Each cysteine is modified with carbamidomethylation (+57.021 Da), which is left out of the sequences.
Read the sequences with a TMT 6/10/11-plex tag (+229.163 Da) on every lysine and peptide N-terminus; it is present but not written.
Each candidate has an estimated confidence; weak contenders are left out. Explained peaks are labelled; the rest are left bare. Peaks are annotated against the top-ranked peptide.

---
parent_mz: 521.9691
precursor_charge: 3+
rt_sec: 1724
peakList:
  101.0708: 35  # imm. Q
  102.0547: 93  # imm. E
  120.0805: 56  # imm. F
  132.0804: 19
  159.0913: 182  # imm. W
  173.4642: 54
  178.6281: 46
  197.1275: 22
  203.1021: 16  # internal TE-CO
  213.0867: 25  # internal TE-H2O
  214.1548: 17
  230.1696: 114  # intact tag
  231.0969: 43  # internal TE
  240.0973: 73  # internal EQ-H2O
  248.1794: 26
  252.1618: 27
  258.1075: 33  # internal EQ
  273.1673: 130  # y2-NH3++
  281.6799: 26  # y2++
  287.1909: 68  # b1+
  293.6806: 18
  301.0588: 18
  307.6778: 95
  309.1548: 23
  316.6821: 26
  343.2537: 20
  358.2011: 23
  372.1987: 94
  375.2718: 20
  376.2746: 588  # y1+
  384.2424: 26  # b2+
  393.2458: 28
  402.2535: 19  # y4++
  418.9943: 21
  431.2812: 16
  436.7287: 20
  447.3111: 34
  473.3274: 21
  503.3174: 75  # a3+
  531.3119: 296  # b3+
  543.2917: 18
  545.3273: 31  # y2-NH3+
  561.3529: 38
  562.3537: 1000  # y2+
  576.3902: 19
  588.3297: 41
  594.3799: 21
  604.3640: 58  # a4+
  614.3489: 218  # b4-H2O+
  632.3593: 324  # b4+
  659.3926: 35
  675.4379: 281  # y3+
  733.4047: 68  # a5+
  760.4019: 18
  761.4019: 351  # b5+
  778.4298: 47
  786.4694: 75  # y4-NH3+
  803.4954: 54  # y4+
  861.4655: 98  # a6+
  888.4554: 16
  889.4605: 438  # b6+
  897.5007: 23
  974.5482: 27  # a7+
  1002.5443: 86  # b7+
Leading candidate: GPFTEQLWK
How sure: 99%
Modified residues: only the fixed ones | Molecular formula: C69[13C]8H116N14[15N]2O18 | Theoretical neutral mass: 1562.8863 Da | Intensity explained: 84% | Cleavages seen: 8 of 8 | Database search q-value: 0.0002 | Source protein: Tyrosinase copper-binding domain-containing protein (CTHT_0047000, G0S9S6) | Position in protein: 223-231 | Precursor neutral mass: 1562.885 Da | Order not fixed by the main ion series: none

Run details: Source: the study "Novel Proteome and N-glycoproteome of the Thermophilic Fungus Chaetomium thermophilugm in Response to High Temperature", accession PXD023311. Origin (species): Thermochaetoides thermophila. Sample details: strain: CGMCC 3.17990; material: mycelium; medium: CCM medium; time: 3 days growth; temperature: 30, 50 and 55 °C mixed in one TMT set; fraction: 15. Protease: trypsin. MS2 spectra: HCD, acquired on Q Exactive Plus.